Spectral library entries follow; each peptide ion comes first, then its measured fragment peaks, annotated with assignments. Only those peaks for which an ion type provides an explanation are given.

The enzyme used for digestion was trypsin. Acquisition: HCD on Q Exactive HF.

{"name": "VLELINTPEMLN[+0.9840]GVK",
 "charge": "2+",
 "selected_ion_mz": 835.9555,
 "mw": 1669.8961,
 "mz": [102.0554, 129.1025, 130.0861, 147.1128, 185.1649, 213.1596, 303.2025, 342.2020, 356.2175, 358.1424, 418.2312, 427.2914, 455.2870, 586.2548, 662.3552, 827.4410, 888.4500, 989.4955, 1103.5386, 1216.6212],
 "height": [13.0, 20.0, 9.8, 17.7, 80.5, 100.0, 22.1, 97.5, 29.7, 11.0, 17.0, 10.2, 35.3, 20.9, 18.4, 8.6, 54.4, 16.4, 37.5, 17.4],
 "assignment": ["immonium E", "y1-18", "y1-17", "y1", "a2", "b2", "y3", "b3", "internal-LEL", "internal-PEM", "y4", "a4", "b4", "internal-PEMLN[+0.9840]", "y6", "prec-17^2+", "y8", "y9", "y10", "y11"]}
How sure: 99%

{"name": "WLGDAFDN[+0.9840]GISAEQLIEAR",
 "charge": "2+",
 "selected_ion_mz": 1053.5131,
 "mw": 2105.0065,
 "mz": [101.0713, 120.0808, 159.0913, 175.1186, 244.0913, 246.1557, 272.1753, 286.1391, 300.1710, 375.1985, 472.2139, 488.2812, 601.3641, 729.4290, 858.4724, 929.5076, 1016.5374, 1129.6194, 1186.6416, 1301.6665, 1416.6975, 1563.7649],
 "height": [17.0, 47.9, 44.2, 37.4, 18.4, 46.6, 89.4, 16.2, 25.8, 42.7, 17.5, 23.6, 16.6, 25.7, 23.0, 29.0, 100.0, 13.4, 55.7, 33.2, 33.6, 18.8],
 "assignment": ["immonium Q", "immonium F", "immonium W", "y1", "internal-GDA", "y2", "a2", "internal-LGD", "b2", "y3", "b4", "y4", "y5", "y6", "y7", "y8", "y9", "y10", "y11", "y12", "y13", "y14"]}
How sure: 99%